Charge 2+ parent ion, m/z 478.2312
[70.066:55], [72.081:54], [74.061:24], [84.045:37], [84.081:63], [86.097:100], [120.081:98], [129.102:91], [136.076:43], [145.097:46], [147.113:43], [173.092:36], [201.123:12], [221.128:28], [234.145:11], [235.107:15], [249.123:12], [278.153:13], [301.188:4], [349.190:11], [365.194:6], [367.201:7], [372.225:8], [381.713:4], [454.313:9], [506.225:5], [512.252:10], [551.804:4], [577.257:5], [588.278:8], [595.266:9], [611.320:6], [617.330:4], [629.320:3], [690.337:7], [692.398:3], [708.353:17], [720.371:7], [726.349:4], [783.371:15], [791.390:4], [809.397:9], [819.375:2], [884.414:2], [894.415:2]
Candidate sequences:
#1 ATGDVYAMK (confidence 0.99)
Modifications: none; Elemental formula: C41H66N10O14S; Calculated mass: 954.4481 Da; Explained intensity: 48%; Bond coverage: 8 of 8; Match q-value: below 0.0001; Protein: Citron Rho-interacting kinase (Cit, P49025); Location: 118-126; Observed mass: 954.448 Da; Stretches of unproven order: none
Peak annotations:
ion	m/z
y_1	147.113
y_2	278.153
y_3	349.190
y_4	512.252
y_5	611.320
y_6	726.349
y_7	783.371
y_8	884.414
b_2	173.092
y_1-H2O	129.102
a_2	145.097
Imm-V	72.081
Imm-T	74.061
Imm-K-NH3	84.081
Imm-Y	136.076

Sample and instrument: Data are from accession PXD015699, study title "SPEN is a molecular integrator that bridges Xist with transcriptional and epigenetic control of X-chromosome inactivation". The specimen is from Mus musculus. Sample details: material: nuclear extract; extract: GFP-trap immunoprecipitate. For digestion, trypsin was used. Instrument: Q Exactive HF-X; fragmentation: HCD.